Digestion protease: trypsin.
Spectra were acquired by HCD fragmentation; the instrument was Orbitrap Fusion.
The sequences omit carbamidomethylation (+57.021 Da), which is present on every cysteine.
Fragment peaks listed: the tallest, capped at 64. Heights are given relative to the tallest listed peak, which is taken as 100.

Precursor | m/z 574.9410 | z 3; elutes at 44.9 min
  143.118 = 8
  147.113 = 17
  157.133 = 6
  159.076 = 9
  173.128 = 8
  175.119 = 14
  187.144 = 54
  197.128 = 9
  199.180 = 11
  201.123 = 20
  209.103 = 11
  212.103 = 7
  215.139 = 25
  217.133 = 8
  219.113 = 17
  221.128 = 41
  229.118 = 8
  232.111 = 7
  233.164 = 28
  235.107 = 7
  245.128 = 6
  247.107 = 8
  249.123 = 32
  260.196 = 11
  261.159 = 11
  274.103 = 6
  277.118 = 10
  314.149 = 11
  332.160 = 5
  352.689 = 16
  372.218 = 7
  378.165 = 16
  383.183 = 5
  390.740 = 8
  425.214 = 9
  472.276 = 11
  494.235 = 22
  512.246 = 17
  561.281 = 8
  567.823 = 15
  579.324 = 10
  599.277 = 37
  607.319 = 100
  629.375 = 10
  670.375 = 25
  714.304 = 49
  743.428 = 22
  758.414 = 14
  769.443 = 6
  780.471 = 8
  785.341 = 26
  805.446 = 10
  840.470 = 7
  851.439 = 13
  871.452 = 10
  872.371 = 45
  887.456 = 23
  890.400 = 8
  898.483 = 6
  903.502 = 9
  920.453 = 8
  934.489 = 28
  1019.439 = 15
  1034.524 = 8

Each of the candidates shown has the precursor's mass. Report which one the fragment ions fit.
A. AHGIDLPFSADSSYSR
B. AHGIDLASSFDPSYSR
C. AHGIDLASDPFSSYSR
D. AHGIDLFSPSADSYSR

Pick A, AHGIDLPFSADSSYSR.

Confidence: 0.99
Interpreted peaks:
175.12 → y1
209.10 → b2
274.10 → int SAD
314.15 → int PFS-H2O
332.16 → int PFS
352.69 → b7^2
425.21 → y3
494.24 → b5
512.25 → y4
579.32 → a6
599.28 → y5
607.32 → b6
714.30 → y6
785.34 → y7
851.44 → b8
872.37 → y8
920.45 → b9-H2O
1019.44 → y9